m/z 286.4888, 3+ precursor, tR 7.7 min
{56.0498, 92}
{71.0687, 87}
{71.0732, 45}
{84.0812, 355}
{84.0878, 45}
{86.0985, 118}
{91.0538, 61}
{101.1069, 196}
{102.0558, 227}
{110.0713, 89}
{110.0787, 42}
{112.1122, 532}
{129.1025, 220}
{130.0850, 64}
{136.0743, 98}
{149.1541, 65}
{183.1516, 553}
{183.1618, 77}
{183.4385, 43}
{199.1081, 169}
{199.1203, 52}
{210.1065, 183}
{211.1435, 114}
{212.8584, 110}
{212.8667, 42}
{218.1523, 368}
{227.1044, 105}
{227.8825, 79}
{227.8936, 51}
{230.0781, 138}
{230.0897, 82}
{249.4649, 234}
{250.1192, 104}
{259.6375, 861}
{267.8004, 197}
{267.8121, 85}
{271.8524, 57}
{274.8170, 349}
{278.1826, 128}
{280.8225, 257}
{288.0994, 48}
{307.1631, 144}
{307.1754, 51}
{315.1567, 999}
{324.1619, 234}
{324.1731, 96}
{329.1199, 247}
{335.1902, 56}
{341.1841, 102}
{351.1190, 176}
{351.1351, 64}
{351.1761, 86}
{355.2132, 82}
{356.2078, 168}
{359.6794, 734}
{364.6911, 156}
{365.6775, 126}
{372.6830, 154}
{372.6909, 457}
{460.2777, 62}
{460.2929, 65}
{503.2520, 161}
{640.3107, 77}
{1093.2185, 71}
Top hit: (+26)-LAEYHAK
P(correct): 0.90
Could also be: none
Calculated mass: 856.4443 Da
Matched intensity: 53%
Measured neutral mass: 856.445 Da
Order not fixed by the main ion series: A6-K7
Ion assignments:
y2: 218.1523
y3: 355.2132
y4 2+: 259.6375
y5 2+: 324.1619
y6 2+: 359.6794
b2: 211.1435
b4: 503.2520
b5: 640.3107
y1-H2O: 129.1025
y1-NH3: 130.0850
y5-H2O 2+: 315.1567
a1: 112.1122
a2: 183.1516
imm. K-NH3: 84.0812
imm. L/I: 86.0985
imm. K: 101.1069
imm. E: 102.0558
imm. H: 110.0713
imm. Y: 136.0743

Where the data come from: The biological source of the sample is Homo sapiens. Conditions of this sample: run type: pooled QC; method: iterative MS/MS, 8 µl injection, HSA/immunoglobulin depleted. The peptides come from proteins digested with trypsin. Fragmentation: CID.